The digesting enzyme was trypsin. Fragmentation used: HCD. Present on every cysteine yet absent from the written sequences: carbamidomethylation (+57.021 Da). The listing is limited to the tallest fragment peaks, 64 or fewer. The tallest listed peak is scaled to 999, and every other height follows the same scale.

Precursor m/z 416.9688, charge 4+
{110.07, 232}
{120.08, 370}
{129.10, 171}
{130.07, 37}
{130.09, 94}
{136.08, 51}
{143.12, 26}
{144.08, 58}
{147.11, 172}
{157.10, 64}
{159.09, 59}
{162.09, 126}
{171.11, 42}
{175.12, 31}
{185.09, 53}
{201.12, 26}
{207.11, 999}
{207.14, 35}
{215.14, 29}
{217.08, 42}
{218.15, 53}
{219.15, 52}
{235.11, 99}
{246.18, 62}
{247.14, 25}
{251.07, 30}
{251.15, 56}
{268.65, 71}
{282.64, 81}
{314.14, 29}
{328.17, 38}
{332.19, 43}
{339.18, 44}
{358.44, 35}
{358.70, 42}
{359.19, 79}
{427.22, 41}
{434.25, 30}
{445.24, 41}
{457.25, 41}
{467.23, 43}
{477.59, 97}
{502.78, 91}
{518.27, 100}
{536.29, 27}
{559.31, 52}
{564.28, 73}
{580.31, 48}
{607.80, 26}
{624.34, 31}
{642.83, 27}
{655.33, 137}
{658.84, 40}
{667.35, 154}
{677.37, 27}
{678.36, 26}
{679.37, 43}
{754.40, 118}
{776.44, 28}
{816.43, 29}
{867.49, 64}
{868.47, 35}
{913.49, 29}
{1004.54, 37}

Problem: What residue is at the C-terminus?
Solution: That is lysine (K).

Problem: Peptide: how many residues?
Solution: Number of residues: 14.

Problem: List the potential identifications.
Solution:
#1 SFPSELHLVHWNAK, 99%

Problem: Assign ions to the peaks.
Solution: 147.11 y1, 218.15 y2, 332.19 y3, 518.27 y4, 655.33 y5, 328.17 y5^2, 754.40 y6, 867.49 y7, 434.25 y7^2, 1004.54 y8, 502.78 y8^2, 667.35 y11^2, 445.24 y11^3, 477.59 y12^3, 358.44 y12^4, 235.11 b2, 129.10 y1-H2O, 130.09 y1-NH3, 201.12 y2-NH3, 658.84 y11-NH3^2, 207.11 a2, 157.10 internal PS-CO, 185.09 internal PS, 217.08 internal SE, 251.15 internal LH, 314.14 internal PSE, 467.23 internal SELH, 564.28 internal PSELH, 677.37 internal PSELHL, 110.07 imm(H), 120.08 imm(F), 159.09 imm(W), 358.70 y12^4 M+1